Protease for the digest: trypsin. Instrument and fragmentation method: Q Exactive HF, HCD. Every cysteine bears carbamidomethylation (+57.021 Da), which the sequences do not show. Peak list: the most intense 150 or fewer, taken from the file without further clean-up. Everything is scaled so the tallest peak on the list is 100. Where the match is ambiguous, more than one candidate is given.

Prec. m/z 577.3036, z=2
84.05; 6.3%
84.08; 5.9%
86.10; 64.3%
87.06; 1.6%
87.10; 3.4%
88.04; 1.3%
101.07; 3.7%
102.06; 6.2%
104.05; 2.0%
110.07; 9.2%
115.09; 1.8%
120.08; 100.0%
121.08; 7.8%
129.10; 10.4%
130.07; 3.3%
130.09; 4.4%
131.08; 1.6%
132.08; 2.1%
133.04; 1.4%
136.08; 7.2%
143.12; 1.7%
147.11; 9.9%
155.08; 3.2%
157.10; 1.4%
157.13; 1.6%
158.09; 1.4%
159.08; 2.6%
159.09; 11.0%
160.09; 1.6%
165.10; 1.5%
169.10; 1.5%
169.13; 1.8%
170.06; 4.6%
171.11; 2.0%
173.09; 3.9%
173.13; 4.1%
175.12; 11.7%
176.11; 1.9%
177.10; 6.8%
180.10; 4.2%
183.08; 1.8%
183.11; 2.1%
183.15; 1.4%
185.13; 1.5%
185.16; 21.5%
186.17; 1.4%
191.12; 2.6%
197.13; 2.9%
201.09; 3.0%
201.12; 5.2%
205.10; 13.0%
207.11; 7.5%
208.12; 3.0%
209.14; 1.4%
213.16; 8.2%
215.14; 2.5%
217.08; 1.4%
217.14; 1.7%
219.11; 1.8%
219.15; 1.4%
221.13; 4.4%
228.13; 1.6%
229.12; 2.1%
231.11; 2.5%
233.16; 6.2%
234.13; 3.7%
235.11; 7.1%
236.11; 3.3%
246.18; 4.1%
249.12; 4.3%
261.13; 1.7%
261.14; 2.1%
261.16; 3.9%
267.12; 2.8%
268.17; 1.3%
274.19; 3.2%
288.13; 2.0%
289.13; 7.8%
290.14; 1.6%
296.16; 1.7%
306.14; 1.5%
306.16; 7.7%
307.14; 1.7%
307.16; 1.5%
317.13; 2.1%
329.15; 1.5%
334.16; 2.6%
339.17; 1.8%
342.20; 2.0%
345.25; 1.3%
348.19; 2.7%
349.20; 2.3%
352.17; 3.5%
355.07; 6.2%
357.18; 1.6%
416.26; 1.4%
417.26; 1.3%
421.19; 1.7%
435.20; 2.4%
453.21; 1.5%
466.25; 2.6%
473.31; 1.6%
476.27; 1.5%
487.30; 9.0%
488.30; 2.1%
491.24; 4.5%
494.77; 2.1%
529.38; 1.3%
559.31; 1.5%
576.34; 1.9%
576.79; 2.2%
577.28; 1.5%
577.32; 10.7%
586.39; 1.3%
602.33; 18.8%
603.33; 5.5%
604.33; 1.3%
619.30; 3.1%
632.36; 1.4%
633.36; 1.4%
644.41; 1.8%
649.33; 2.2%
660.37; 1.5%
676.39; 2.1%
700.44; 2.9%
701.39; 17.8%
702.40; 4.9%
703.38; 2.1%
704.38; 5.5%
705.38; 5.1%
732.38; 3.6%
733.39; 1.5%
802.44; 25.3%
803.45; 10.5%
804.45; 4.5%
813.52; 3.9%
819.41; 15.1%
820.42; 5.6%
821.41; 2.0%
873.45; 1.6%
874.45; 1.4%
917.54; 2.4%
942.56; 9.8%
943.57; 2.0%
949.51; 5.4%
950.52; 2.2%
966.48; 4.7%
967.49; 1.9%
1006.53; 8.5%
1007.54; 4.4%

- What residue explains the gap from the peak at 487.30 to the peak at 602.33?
  The match is aspartate (D): gap 115.03, residue mass 115.03.

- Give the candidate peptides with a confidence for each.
  FGFTVDNVVR
Certainty: 99%

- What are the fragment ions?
  87.06 (imm(N)), 88.04 (imm(D)), 120.08 (imm(F)), 121.08 (imm(F) iso1), 158.09 (y1-NH3), 175.12 (y1), 177.10 (a2), 205.10 (b2), 274.19 (y2), 288.13 (internal GFT-H2O), 306.14 (internal GFT), 329.15 (internal VDN), 334.16 (b3-H2O), 348.19 (internal FTV), 352.17 (b3), 435.20 (b4-H2O), 453.21 (b4), 466.25 (y8-H2O++), 487.30 (y4), 488.30 (y4 iso1), 494.77 (y9-H2O++), 602.33 (y5), 603.33 (y5 iso1), 604.33 (y5 iso2), 701.39 (y6), 702.40 (y6 iso1), 802.44 (y7), 803.45 (y7 iso1), 804.45 (y7 iso2), 949.51 (y8), 950.52 (y8 iso1), 1006.53 (y9), 1007.54 (y9 iso1)

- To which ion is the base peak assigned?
  At m/z 120.08: imm(F), corresponding to the immonium ion of phenylalanine.

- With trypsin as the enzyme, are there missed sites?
  Missed cleavages: none.